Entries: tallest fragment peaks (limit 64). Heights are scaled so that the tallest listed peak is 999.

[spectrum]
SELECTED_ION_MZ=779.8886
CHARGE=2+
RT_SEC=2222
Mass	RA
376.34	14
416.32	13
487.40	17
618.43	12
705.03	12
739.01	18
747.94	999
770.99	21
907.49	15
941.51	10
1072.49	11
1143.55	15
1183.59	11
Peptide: (tmt)-SVAMC(cam)EM(ox)EK(tmt)
Reliability: 0.90
Not ruled out: none in contention
Chemical formula: C58[13C]8H113N13[15N]2O21S3; Calculated monoisotopic mass: 1557.7607 Da; Precursor mass error: +1.3 ppm; Matched intensity: 7%; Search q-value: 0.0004; Organism: Homo sapiens; Neutral mass: 1557.763 Da; Residues the ladder does not order: S1-V2, A3-M4, C5-E6, M7-E8
Matched peaks: 376.34: y1, 416.32: b2, 618.43: b4, 770.99: p-H2O²⁺, 907.49: b6, 1183.59: b8

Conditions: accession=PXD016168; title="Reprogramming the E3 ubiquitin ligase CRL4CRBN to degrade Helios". Sample from Homo sapiens. The study develops small-molecule molecular glues that reprogram the CRL4-CRBN E3 ligase to degrade the Treg transcription factor Helios. Global proteomics in Jurkat cells treated with DMSO (triplicate) or 1 µM of compound ALV1 or ALV2 for 4 hours assesses degradation selectivity, with all conditions multiplexed in one TMT 11-plex pool analysed as 24 fractions. Digestion: trypsin. How were the spectra acquired? On Orbitrap Fusion Lumos, using CID. Expect fragment mass errors of up to 0.5 m/z.